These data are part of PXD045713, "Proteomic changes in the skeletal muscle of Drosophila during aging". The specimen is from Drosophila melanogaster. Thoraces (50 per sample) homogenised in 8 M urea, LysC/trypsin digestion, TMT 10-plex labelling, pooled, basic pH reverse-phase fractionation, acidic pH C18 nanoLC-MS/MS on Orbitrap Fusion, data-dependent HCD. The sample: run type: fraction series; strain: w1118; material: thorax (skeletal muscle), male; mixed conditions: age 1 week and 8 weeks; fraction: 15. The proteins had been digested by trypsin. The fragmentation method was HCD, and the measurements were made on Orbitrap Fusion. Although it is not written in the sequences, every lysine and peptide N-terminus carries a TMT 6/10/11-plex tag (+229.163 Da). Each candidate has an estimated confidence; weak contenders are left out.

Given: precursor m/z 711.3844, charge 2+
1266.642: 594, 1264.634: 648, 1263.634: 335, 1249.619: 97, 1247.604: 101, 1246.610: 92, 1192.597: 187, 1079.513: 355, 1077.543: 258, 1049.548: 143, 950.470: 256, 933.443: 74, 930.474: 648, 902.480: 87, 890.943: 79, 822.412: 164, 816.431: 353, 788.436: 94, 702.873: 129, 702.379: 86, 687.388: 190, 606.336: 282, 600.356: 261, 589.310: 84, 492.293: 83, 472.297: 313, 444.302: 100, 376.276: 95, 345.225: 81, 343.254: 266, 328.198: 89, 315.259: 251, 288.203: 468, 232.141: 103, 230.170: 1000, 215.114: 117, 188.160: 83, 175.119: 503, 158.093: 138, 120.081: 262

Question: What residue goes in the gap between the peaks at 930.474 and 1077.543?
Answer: The residue mass of phenylalanine (F) is 147.068, which matches the gap of 147.069.

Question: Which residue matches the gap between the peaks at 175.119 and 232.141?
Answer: Difference 57.022, in line with glycine (G) (residue mass 57.021).

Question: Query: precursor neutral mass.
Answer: Take the m/z, subtract 1.00728, multiply what remains by 2, and you get 1420.754 Da.

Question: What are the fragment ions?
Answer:
ion	m/z
y1	175.119
y2	232.141
y3	345.225
y4	492.293
y5	606.336
y7	822.412
y8	950.470
y9	1079.513
b1	343.254
b2	472.297
b3	600.356
b4	687.388
b5	816.431
b6	930.474
b7	1077.543
y1-NH3	158.093
y2-NH3	215.114
y3-NH3	328.198
y5-NH3	589.310
y8-NH3	933.443
a1	315.259
a2	444.302
a5	788.436
a6	902.480
a7	1049.548
precursor-H2O^2	702.379
precursor-NH3^2	702.873
imm. F	120.081
cleaved tag	230.170

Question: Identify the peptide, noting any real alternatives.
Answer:
1. LEQSENFLGR - 0.99